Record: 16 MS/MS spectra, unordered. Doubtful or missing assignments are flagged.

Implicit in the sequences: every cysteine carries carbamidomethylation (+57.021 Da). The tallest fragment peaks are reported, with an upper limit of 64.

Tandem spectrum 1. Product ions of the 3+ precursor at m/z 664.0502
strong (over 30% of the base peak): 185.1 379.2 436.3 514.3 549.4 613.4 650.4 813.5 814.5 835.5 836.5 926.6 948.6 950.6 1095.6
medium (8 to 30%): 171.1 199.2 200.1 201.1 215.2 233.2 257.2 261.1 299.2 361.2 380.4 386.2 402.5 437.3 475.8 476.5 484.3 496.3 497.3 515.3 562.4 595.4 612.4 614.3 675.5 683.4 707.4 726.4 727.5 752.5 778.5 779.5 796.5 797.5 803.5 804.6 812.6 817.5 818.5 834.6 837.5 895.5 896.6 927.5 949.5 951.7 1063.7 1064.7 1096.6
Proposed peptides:
  AQGLELALVFLGQTLGPPR[Label:13C(6)15N(4)] (99%)
Error: +0.1 ppm; Matched intensity: 42%
Ion assignments:
ion	m/z
y1	185.1
b2	200.1
b3	257.2
y3-H2O	361.2
y3	379.2
y4	436.3
y4+i	437.3
y5	549.4
b6-NH3	595.4
b6	612.4
y6	650.4
b7	683.4
b8	796.5
b8+i	797.5
y8-H2O	817.5
y8-NH3	818.5
y8	835.5
y8+i	836.5
b9	895.5
b9+i	896.6
y9	948.6
y9+i	949.5
y10	1095.6
y10+i	1096.6

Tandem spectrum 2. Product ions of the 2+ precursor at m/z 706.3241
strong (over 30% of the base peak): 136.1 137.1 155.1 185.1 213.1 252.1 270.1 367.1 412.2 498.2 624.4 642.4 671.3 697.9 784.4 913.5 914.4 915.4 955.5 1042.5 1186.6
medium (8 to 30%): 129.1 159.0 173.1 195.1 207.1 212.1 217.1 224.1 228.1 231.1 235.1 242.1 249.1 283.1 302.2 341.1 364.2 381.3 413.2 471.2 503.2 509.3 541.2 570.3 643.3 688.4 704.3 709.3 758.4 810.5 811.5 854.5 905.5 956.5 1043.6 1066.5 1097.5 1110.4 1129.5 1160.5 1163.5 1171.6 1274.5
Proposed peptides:
  HNDMPIYEAADK[Label:13C(6)15N(2)] (99%)
Error: +0.5 ppm; Matched intensity: 35%
Ion assignments:
ion	m/z
imm(Y)	136.1
y1-H2O	137.1
y1	155.1
a2	224.1
b2-NH3	235.1
b2	252.1
y2	270.1
y3	341.1
b3	367.1
y4	412.2
b4	498.2
y5	541.2
y6	704.3
y8	914.4
y8+i	915.4
y10	1160.5
y11	1274.5

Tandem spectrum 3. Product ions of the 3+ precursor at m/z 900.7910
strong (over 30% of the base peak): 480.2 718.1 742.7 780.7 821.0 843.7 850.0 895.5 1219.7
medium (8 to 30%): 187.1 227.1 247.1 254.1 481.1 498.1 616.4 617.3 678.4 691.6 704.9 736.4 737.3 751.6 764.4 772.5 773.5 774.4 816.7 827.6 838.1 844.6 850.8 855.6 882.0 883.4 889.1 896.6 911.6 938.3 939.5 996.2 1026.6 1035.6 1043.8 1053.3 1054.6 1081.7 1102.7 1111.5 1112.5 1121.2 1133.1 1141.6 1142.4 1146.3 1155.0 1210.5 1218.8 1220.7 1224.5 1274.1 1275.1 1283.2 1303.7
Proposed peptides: unassigned

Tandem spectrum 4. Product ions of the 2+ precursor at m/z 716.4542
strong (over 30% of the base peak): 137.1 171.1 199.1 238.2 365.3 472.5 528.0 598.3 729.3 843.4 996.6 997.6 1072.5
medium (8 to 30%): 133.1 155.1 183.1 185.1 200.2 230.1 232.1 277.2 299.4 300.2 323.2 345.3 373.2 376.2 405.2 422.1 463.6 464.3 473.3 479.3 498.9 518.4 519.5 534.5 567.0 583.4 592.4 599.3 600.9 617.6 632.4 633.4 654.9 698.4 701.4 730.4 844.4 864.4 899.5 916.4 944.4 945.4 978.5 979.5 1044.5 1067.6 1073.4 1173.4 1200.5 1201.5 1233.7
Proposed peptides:
  VVTK[Label:13C(6)15N(2)]PGHIINPIK[Label:13C(6)15N(2)] (99%)
Error: -0.4 ppm; Matched intensity: 33%
Ion assignments:
ion	m/z
y1-H2O	137.1
y1	155.1
a2	171.1
b2	199.1
b3	300.2
y3	365.3
y7²⁺	422.1
y4	479.3
y9²⁺	498.9
y10²⁺	567.0
y5	592.4
y11²⁺	617.6
y8	899.5
y9	996.6
y9+i	997.6
b10	1067.6
y11	1233.7

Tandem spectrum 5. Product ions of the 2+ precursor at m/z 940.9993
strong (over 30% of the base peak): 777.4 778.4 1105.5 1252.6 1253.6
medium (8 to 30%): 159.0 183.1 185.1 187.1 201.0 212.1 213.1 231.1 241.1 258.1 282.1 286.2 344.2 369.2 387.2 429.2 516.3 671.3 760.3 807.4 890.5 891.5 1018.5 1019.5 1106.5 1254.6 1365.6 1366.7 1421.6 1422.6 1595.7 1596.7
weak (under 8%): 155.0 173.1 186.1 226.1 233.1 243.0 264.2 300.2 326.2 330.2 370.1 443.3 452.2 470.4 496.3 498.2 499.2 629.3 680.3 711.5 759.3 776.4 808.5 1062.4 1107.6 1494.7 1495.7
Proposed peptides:
  WVTEIFSQIPNNGLPR[Label:13C(6)15N(4)] (99%)
Error: +1.1 ppm; Matched intensity: 67%
Ion assignments:
ion	m/z
y1	185.1
a2	258.1
y2-H2O	264.2
y2	282.1
b2	286.2
b3-H2O	369.2
b3	387.2
y4	452.2
b4-H2O	498.2
b4-NH3	499.2
b4	516.3
b5	629.3
y6	680.3
y7-NH3	760.3
b6	776.4
y7	777.4
y7+i	778.4
y8	890.5
y8+i	891.5
y9	1018.5
y9+i	1019.5
y10	1105.5
y10+i	1106.5
y11	1252.6
y11+i	1253.6
y12	1365.6
y12+i	1366.7
y13	1494.7
y13+i	1495.7
y14	1595.7
y14+i	1596.7

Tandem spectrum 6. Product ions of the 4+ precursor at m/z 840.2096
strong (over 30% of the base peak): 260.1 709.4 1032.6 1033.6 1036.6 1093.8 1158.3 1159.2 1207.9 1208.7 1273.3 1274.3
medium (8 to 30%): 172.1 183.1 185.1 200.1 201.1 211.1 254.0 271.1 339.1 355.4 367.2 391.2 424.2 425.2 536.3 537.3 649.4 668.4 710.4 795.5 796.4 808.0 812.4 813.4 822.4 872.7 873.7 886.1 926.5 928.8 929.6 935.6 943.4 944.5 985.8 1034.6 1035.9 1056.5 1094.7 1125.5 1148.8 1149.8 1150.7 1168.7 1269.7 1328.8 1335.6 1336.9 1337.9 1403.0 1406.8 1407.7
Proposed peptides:
  QAALGIMQMVEDTLIEHAHTK[Label:13C(6)15N(2)]PLLPSQLVR[Label:13C(6)15N(4)] (99%)
Error: +0.8 ppm; Matched intensity: 56%
Ion assignments:
ion	m/z
a2	172.1
b2-NH3	183.1
y1	185.1
b2	200.1
b3-NH3	254.0
b3	271.1
y6²⁺	355.4
b4-NH3	367.2
b5-NH3	424.2
b6-H2O	536.3
b7-NH3	668.4
y6	709.4
y6+i	710.4
b8-H2O	795.5
b15²⁺ or y14²⁺	808.0
y7	822.4
y15²⁺ or b16²⁺	872.7
b9-H2O	926.5
y8	935.6
y17²⁺	985.8
y9	1032.6
y9+i	1033.6
y19²⁺	1093.8
y20²⁺	1158.3
y10	1168.7
y21²⁺	1207.9
y11	1269.7
y22²⁺	1273.3
y24²⁺	1403.0
y12	1406.8
y12+i	1407.7

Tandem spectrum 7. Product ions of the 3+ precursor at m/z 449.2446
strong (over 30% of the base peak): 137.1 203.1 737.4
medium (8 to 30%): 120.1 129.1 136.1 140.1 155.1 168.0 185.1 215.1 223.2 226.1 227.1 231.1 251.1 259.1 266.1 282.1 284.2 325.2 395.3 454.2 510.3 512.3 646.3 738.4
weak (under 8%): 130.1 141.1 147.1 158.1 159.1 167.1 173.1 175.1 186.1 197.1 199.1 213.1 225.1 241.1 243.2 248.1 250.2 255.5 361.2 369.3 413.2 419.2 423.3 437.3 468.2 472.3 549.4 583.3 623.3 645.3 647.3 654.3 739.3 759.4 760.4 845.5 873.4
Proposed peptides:
  TEELK[Label:13C(6)15N(2)]PQVEEK[Label:13C(6)15N(2)] (99%)
Error: +0.9 ppm; Matched intensity: 45%
Ion assignments:
ion	m/z
y1-H2O	137.1
y1	155.1
a2	203.1
b2-H2O	213.1
b2	231.1
y2-H2O	266.1
y2	284.2
y6²⁺	369.3
y3-H2O	395.3
y3	413.2
y7²⁺	437.3
y4	512.3
y6	737.4
y6+i	738.4
y7	873.4

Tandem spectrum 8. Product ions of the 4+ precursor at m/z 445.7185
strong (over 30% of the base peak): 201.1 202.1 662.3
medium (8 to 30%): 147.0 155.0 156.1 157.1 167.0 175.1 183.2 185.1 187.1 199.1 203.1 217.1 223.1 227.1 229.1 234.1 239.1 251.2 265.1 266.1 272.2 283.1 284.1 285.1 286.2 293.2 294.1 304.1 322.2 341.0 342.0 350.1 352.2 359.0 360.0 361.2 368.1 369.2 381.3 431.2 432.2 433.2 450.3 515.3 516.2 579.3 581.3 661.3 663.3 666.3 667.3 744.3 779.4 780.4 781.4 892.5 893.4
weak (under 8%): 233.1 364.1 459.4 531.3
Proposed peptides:
  YEDLETHLLSEQHR[Label:13C(6)15N(4)] (99%)
Error: -0.8 ppm; Matched intensity: 24%
Ion assignments:
ion	m/z
y1	185.1
a2	265.1
b2	293.2
y2-H2O	304.1
y2	322.2
y3-H2O	432.2
y3	450.3
y8²⁺	515.3
y4	579.3
y5	666.3
y5+i	667.3
y12²⁺	744.3
y6	779.4
y6+i	780.4
y7	892.5
y7+i	893.4

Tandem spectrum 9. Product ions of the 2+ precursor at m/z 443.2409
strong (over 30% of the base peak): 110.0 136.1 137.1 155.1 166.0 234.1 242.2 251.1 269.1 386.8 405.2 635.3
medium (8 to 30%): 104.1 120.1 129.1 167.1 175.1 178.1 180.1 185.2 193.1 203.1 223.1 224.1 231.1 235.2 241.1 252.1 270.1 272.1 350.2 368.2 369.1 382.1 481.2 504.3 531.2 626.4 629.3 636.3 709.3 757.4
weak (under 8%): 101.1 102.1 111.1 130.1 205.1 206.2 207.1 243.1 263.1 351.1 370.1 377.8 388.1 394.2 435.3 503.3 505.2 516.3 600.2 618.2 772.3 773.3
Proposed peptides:
  IHMVYSK[Label:13C(6)15N(2)] (99%)
Error: +0.3 ppm; Matched intensity: 54%
Ion assignments:
ion	m/z
imm(M)	104.1
imm(H)	110.0
imm(Y)	136.1
y1-H2O	137.1
y1	155.1
a2	223.1
b4²⁺	241.1
y2	242.2
b2	251.1
b3	382.1
y6²⁺	386.8
y3-NH3	388.1
y3	405.2
b4	481.2
y4	504.3
y4+i	505.2
y5-NH3	618.2
y5	635.3
y5+i	636.3
y6	772.3

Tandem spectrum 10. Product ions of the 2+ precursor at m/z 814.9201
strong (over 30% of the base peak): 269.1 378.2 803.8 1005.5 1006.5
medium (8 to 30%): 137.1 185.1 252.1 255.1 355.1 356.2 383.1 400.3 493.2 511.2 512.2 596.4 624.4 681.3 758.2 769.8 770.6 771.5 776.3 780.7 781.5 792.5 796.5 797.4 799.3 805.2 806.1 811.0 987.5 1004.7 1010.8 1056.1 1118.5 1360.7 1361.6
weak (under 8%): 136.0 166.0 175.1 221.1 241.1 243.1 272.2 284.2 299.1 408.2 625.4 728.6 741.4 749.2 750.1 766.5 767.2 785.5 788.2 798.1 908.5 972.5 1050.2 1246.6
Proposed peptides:
  MHNQIPQVTSDGK[Label:13C(6)15N(2)]R[Label:13C(6)15N(4)] (99%)
Error: +2.3 ppm; Matched intensity: 50%
Ion assignments:
ion	m/z
y1	185.1
a2	241.1
b2-NH3	252.1
b2	269.1
a3	355.1
y3	378.2
b3	383.1
y4	493.2
b4	511.2
b4+i	512.2
a5	596.4
b5	624.4
b5+i	625.4
y6	681.3
parent-H2O²⁺	806.1
y8	908.5
y9-H2O	987.5
y9	1005.5
y9+i	1006.5
y10 or b10-H2O	1118.5
y11	1246.6
y12	1360.7
y12+i	1361.6

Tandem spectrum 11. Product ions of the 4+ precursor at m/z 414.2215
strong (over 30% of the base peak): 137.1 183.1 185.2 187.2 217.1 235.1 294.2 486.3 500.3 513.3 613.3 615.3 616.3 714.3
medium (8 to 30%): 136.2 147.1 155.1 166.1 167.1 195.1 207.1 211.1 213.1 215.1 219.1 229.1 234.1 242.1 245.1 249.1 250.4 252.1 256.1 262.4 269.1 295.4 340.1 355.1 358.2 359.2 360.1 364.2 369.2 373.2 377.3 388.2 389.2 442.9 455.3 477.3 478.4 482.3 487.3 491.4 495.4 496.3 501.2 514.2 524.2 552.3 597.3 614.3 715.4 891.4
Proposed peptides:
  LPPHGYPLEHPFNK[Label:13C(6)15N(2)] (98%)
Error: +0.9 ppm; Matched intensity: 18%
Ion assignments:
ion	m/z
imm(Y)	136.2
y1-H2O	137.1
y1	155.1
a2	183.1
b2	211.1
y2-NH3 or b5²⁺	252.1
y2	269.1
y8²⁺ or y4-H2O	495.4
y4	513.3
y4+i	514.2

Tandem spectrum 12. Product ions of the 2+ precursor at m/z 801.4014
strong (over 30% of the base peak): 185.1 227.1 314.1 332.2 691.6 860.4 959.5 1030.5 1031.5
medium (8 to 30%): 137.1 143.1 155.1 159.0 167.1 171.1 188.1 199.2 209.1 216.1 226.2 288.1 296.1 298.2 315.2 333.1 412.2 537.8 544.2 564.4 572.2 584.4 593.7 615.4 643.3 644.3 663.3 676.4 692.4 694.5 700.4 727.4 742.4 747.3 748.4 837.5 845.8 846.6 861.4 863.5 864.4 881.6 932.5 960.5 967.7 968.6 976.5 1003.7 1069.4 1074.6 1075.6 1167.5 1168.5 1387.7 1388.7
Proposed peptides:
  GTFEHAVLAAGTDFR[Label:13C(6)15N(4)] (99%)
Error: +0.6 ppm; Matched intensity: 47%
Ion assignments:
ion	m/z
b2	159.0
y1-H2O	167.1
y1	185.1
b3-H2O	288.1
y2-H2O	314.1
y2	332.2
a5	544.2
b5	572.2
y11²⁺	584.4
a6	615.4
b6	643.3
b6+i	644.3
y6	676.4
b7	742.4
y7	747.3
y7+i	748.4
y8	860.4
y8+i	861.4
y9	959.5
y9+i	960.5
y10	1030.5
y10+i	1031.5
y11	1167.5
y11+i	1168.5

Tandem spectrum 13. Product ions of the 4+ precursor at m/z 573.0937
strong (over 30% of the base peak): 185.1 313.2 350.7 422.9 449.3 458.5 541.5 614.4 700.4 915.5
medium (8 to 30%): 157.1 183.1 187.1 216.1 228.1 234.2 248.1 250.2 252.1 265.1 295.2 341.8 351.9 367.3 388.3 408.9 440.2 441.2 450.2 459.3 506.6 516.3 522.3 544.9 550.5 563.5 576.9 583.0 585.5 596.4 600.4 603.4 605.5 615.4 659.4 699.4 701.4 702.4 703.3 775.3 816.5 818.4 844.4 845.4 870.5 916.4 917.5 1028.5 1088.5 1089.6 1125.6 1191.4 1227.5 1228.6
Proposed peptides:
  LK[Label:13C(6)15N(2)]PPTLIHGQAPSAGLPSQK[Label:13C(6)15N(2)]PK[Label:13C(6)15N(2)] (99%)
Error: +1.1 ppm; Matched intensity: 34%
Ion assignments:
ion	m/z
y2-H2O	234.2
b2	250.2
y2	252.1
y6²⁺	350.7
y3	388.3
y4	516.3
y16³⁺	544.9
y11²⁺	563.5
b11²⁺	583.0
y5	603.4
y6	700.4
y6+i	701.4
y16²⁺	816.5
b17²⁺	844.4
y8	870.5
y10	1028.5
y21²⁺	1088.5
y11	1125.6

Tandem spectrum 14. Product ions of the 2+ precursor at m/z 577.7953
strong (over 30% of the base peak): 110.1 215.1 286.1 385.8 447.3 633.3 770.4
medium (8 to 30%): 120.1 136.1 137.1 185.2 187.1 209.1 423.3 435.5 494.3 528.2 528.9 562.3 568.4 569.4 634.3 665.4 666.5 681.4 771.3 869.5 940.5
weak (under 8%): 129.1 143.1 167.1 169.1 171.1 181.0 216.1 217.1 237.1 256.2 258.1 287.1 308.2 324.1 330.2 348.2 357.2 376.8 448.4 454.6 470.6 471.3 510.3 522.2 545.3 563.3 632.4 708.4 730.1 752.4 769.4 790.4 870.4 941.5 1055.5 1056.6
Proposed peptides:
  VDAVHADVYR[Label:13C(6)15N(4)] (99%)
Error: +0.4 ppm; Matched intensity: 73%
Ion assignments:
ion	m/z
imm(H)	110.1
imm(Y)	136.1
y1-H2O	167.1
y1	185.2
a2	187.1
b2	215.1
a3	258.1
b3	286.1
y2-H2O	330.2
y2	348.2
a4	357.2
y6²⁺	385.8
y7²⁺	435.5
y3	447.3
y3+i	448.4
a5	494.3
b5	522.2
y9²⁺	528.2
y4-NH3	545.3
y4	562.3
y4+i	563.3
y5	633.3
y5+i	634.3
b7	708.4
y6-H2O	752.4
y6	770.4
y6+i	771.3
y7	869.5
y7+i	870.4
y8	940.5
y8+i	941.5
y9	1055.5

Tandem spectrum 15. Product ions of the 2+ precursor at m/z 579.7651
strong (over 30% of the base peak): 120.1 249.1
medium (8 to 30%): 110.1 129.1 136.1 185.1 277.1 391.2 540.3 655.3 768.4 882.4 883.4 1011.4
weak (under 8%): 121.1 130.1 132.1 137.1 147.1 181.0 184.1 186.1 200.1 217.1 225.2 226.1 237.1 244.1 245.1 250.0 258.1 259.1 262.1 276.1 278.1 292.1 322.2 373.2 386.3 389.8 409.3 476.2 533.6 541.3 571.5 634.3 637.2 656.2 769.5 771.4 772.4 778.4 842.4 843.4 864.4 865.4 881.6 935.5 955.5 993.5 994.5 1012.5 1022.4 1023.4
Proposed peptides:
  FENLDMSHR[Label:13C(6)15N(4)] (99%)
Error: -0.6 ppm; Matched intensity: 45%
Ion assignments:
ion	m/z
imm(H)	110.1
y1	185.1
a2	249.1
b2	277.1
y2	322.2
b3-H2O	373.2
b3	391.2
y3	409.3
a4	476.2
y4	540.3
y4+i	541.3
y5-H2O	637.2
y5	655.3
y5+i	656.2
y6	768.4
y6+i	769.5
y7-H2O	864.4
y7-NH3	865.4
y7	882.4
y7+i	883.4
y8-H2O	993.5
y8-NH3	994.5
y8	1011.4
y8+i	1012.5

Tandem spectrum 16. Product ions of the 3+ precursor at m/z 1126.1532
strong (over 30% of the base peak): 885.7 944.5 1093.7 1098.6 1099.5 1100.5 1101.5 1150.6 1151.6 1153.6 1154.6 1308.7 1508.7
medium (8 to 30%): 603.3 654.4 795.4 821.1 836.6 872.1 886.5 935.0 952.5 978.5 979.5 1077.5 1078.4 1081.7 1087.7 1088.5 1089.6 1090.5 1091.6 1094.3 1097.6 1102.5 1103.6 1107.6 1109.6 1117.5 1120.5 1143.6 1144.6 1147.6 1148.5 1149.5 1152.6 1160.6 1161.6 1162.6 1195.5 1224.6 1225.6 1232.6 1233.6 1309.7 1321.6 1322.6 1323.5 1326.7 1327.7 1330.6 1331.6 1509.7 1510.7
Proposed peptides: no peptide assigned

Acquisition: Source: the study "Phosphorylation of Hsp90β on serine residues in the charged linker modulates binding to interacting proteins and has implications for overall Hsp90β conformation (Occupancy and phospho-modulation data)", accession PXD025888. This one is from Homo sapiens. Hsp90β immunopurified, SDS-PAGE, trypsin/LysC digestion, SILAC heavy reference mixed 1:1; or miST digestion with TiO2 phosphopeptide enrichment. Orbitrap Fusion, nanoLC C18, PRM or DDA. The instrument used was Orbitrap Fusion. Fragment m/z values are accurate only to about 0.5.